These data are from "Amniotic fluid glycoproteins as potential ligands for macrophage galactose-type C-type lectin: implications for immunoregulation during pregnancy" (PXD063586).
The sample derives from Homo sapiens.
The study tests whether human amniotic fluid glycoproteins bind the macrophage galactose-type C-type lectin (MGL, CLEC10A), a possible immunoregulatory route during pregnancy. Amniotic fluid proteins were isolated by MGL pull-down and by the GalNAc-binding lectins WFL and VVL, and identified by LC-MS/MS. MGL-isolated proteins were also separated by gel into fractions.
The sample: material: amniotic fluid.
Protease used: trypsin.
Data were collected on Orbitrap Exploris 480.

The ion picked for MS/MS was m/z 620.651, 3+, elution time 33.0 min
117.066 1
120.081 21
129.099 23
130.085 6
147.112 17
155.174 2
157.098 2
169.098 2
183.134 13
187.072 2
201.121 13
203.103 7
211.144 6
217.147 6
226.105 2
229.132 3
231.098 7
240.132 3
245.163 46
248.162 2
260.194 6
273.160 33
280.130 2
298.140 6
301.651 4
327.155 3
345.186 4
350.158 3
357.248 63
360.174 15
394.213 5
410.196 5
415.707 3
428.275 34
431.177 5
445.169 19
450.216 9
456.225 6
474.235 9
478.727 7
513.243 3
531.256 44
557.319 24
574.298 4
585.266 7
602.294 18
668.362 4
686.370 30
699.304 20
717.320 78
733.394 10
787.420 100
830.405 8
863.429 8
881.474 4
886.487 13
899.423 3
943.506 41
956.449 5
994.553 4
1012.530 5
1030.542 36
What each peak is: F immonium = 120.081 | y1-17 = 130.085 | y1 = 147.112 | internal-GV = 157.098 | internal-AP = 169.098 | internal-AD = 187.072 | internal-LS = 201.121 | internal-TE-28 = 203.103 | internal-PL = 211.144 | internal-TE = 231.098 | a2 = 245.163 | y2 = 260.194 | b2 = 273.160 | internal-EAP-18 = 280.130 | internal-EAP = 298.140 | y3 = 357.248 | y7^2 = 394.213 | internal-TEEA = 431.177 | b4-18 = 456.225 | b4 = 474.235 | b5-18 = 513.243 | b5 = 531.256 | a6 = 574.298 | b6-17 = 585.266 | b6 = 602.294 | y6-18 = 668.362 | y6 = 686.370 | b7-18 = 699.304 | b7 = 717.320 | y7 = 787.420 | b8 = 830.405 | y8 = 886.487 | b9-18 = 899.423 | y9 = 943.506 | b10-18 = 956.449 | y10-18 = 1012.530 | y10 = 1030.542
Likeliest peptide: [Delta:H(2)C(2)]-VFSNGADLSGVTEEAPLK
Assignment confidence: probable, 85%
Bonds covered: 13 of 17
Protein's organism: Homo sapiens
Stretches of unproven order: V1-F2, S3-N4, E13-A15